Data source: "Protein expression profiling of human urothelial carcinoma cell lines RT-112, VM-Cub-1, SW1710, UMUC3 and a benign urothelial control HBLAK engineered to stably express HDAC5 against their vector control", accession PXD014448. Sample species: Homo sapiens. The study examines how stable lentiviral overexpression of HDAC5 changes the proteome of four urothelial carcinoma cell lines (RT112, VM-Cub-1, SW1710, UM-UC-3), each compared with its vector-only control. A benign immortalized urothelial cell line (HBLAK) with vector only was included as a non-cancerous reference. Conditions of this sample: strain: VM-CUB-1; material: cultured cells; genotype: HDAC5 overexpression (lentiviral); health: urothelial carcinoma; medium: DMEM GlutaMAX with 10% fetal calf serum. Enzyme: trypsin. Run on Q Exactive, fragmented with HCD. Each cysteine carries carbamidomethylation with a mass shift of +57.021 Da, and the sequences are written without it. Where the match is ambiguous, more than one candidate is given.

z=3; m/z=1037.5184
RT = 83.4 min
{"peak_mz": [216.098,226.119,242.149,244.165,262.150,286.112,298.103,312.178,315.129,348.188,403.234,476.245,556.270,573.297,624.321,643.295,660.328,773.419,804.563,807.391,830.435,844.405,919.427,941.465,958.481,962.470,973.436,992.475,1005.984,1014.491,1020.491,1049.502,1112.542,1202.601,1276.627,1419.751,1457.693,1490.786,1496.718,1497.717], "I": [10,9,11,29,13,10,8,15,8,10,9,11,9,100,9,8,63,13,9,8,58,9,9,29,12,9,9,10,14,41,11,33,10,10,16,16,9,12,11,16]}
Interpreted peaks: {"348.188": "y3", "476.245": "y4", "573.297": "y5", "660.328": "y6", "773.419": "y7", "830.435": "y8", "958.481": "y9", "286.112": "b3", "1419.751": "b14", "1490.786": "b15", "1020.491": "b19(2+)", "556.270": "y5-NH3", "643.295": "y6-NH3", "941.465": "y9-NH3", "226.119": "int PQ", "242.149": "int QL"}
Best hit: GNNILIVAHASSLEACTCQLQGLSPQNSK
Estimated probability: 90%
Mods: only the fixed ones | Chemical formula: C129H216N40O45S2 | Error: +1.6 ppm | Share of listed intensity explained: 54% | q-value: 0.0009 | Measured neutral mass: 3109.533 Da